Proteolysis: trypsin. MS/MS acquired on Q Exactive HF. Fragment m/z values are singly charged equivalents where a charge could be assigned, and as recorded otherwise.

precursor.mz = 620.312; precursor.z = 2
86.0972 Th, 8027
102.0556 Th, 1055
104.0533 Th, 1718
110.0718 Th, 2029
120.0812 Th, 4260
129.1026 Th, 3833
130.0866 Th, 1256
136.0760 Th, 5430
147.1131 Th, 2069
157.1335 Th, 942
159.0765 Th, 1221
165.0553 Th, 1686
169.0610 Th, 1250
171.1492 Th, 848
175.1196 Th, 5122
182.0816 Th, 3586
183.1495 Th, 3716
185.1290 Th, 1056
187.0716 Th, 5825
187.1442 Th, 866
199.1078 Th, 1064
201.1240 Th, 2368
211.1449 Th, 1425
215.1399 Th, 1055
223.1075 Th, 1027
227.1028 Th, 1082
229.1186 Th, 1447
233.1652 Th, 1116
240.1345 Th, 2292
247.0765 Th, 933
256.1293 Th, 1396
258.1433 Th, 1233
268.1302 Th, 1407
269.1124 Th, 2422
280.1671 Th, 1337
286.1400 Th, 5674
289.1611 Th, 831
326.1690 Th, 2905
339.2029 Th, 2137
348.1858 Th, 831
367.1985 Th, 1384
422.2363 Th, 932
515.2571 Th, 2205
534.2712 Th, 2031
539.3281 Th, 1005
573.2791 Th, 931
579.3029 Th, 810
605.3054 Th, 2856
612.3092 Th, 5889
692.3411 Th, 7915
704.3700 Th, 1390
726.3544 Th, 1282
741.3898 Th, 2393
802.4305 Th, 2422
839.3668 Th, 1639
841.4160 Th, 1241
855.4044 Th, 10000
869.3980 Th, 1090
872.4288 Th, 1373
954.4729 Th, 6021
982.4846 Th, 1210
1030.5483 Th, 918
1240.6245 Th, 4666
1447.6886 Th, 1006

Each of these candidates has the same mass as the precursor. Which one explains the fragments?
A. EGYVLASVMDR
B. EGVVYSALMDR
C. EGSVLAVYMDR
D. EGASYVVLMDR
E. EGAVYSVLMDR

Select B (EGVVYSALMDR).

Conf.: probable
Peak labels: 855.4044 -> y(7) | 86.0972 -> imm(L/I) | 692.3411 -> y(6) | 954.4729 -> y(8) | 187.0716 -> b(2) | 286.1400 -> b(3) | 136.0760 -> imm(Y) | 175.1196 -> y(1) | 605.3054 -> y(5) | 534.2712 -> y(4) | 104.0533 -> imm(M) | 268.1302 -> b(3)-18 | 367.1985 -> b(4)-18 | 169.0610 -> b(2)-18 | 258.1433 -> a(3) | 159.0765 -> a(2) | 185.1290 -> int(AL) | 102.0556 -> a(1) | 157.1335 -> int(AL-28) | 247.0765 -> int(MD)